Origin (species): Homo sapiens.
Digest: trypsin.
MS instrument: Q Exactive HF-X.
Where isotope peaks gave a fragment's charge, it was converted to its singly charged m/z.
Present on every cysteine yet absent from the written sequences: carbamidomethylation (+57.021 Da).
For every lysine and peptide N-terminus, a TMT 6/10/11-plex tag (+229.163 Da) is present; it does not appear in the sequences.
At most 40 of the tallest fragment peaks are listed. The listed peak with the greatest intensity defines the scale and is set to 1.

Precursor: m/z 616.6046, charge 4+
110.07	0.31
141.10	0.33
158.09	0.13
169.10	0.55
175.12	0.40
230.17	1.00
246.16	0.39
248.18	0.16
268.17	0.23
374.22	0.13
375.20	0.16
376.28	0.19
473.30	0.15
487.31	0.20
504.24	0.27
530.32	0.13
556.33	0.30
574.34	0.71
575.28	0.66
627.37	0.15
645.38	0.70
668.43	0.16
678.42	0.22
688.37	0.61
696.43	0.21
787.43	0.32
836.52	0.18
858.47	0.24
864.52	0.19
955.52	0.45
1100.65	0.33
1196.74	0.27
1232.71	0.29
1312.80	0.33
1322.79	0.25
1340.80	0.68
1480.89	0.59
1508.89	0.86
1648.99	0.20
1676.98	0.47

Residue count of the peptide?
21 residues.

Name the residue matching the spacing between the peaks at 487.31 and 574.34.
The residue matching the gap of 87.03 is serine (S), residue mass 87.03.

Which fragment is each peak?
175.12  y(1) +R
246.16  y(2) +A
375.20  y(3) +E
504.24  y(4) +E
575.28  y(5) +A
688.37  y(6) +L
787.43  y(7) +V
858.47  y(8) +A
955.52  y(9) +P
374.22  b(2) +SG
487.31  b(3) +L
574.34  b(4) +S
645.38  b(5) +A
1196.74  b(8) +PPK
1340.80  b(10) +GS
1508.89  b(12) +PA
1676.98  b(14) +PA
158.09  y(1)-NH3
556.33  b(4)-H2O
627.37  b(5)-H2O
1322.79  b(10)-H2O
1312.80  a(10)
1480.89  a(12)
1648.99  a(14)
141.10  AP-CO internal
169.10  AP internal
268.17  PAV internal
696.43  PPKGS internal
230.17  intact tag

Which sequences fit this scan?
SGLSAPPKGSPAPAVLAEEAR
Match probability: 99%

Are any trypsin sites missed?
1 missed: after K8.